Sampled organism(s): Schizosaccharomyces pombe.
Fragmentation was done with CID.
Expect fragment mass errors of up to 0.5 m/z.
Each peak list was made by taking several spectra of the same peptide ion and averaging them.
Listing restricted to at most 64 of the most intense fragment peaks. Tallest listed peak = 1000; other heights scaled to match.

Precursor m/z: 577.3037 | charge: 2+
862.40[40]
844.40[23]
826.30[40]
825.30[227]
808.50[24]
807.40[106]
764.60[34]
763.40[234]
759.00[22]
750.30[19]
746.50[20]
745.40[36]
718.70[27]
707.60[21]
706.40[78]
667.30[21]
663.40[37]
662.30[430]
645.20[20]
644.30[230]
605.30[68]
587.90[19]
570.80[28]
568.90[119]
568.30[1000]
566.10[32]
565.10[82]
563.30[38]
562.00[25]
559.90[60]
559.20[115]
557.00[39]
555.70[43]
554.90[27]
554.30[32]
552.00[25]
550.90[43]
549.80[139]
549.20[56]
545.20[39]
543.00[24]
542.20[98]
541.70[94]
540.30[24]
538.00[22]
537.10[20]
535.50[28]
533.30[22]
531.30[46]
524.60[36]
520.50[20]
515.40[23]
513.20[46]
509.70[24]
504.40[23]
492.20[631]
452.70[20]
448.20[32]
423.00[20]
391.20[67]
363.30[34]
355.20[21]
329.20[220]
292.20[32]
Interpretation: GAYVGTLYPGR (99%)
Chemical formula: C53H80N14O15
Bonds covered: 6 of 10
Annotation: precursor-H2O²⁺ at 568.30; y4 at 492.20; b7 at 662.30; y7 at 763.40; b7-H2O at 644.30; b8 at 825.30; y3 at 329.20; b8-H2O at 807.40; y6 at 706.40; y5 at 605.30; b4 at 391.20; b6 at 549.20; b6-H2O at 531.30; y8 at 862.40; b8 M+1 at 826.30; b7 M+1 at 663.40; y7-H2O at 745.40; y7 M+1 at 764.60; b3 at 292.20; b5 at 448.20; b8-H2O M+1 at 808.50; y8-H2O at 844.40; y6 M+1 at 707.60; b7-H2O M+1 at 645.20; y7-H2O M+1 at 746.50